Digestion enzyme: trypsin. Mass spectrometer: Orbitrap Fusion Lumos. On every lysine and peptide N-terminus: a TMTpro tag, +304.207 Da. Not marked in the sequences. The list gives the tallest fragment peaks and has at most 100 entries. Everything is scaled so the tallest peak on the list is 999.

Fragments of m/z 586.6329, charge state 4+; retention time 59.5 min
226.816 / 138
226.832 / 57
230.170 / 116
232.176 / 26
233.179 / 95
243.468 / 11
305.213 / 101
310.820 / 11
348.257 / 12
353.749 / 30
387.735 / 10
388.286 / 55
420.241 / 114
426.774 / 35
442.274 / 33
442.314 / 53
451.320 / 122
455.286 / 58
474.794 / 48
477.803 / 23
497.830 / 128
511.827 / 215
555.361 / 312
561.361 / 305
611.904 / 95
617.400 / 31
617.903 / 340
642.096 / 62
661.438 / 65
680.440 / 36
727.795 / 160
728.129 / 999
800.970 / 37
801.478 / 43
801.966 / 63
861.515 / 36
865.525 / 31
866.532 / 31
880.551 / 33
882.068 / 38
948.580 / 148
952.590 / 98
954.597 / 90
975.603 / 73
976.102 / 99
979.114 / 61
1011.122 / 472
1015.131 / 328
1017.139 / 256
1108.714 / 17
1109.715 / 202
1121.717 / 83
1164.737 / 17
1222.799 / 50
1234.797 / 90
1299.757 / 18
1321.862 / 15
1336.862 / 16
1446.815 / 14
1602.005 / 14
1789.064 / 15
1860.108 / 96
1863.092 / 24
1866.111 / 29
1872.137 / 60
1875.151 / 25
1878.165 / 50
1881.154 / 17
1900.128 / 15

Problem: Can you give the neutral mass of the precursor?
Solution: In daltons, 2342.502, from (m/z − 1.00728) × 4.

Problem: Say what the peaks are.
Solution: 451.320 y(1), 442.314 y(2)++, 1109.715 y(4), 555.361 y(4)++, 1222.799 y(5), 611.904 y(5)++, 1321.862 y(6), 661.438 y(6)++, 642.096 y(9)+++, 420.241 b(1), 426.774 b(2)++, 455.286 b(3)++, 511.827 b(4)++, 1121.717 b(5), 561.361 b(5)++, 1234.797 b(6), 617.903 b(6)++, 497.830 y(3)-H2O++, 305.213 intact tag

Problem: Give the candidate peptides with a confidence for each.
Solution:
1) DKGIVLPEKK (prob. 99%)

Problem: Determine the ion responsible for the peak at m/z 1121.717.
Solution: m/z: 1121.717 | Ion: b(5) | Description: the first 5 residues (DKGIV), charge 1+

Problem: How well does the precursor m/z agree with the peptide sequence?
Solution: Calculated m/z: 586.6334; error: -0.8 ppm.